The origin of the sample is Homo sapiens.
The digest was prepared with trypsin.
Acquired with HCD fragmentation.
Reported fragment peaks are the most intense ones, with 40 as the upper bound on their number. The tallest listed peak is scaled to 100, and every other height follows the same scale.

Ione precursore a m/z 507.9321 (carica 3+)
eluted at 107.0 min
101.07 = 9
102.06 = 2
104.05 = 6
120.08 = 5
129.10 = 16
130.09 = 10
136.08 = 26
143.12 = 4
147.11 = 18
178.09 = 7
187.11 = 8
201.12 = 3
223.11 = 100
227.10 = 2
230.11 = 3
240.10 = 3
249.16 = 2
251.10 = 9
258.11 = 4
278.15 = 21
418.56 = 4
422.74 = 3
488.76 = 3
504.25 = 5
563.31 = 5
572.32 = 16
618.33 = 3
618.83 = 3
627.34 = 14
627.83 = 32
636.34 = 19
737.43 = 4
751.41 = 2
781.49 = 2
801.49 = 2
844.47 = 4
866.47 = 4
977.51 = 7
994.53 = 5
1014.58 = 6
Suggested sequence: SYQEGLARLPEMK (confidence 99%)
Mods: none; Formula: C66H108N18O21S; Calculated monoisotopic mass: 1520.7657 Da; Backbone bonds with an ion: 7 of 12; Source protein: Protein AAR2 homolog (AAR2, Q9Y312); Protein's organism: Homo sapiens; Measured neutral mass: 1520.774 Da; Order taken from the database: S1-Y2, G5-L6, A7-L9, P10-E11
Labelled peaks: y1 (147.11); y2 (278.15); y4 (504.25); y7 (844.47); y7^2+ (422.74); y9 (1014.58); y10^2+ (572.32); y11^2+ (636.34); b2 (251.10); y1-18 (129.10); y1-17 (130.09); y10-18^2+ (563.31); y11-18^2+ (627.34); y11-17^2+ (627.83); a2 (223.11); int PE (227.10); int QE-28 (230.11); int QE-18 (240.10); int QE (258.11); immonium Q (101.07); immonium E (102.06); immonium M (104.05); immonium Y (136.08)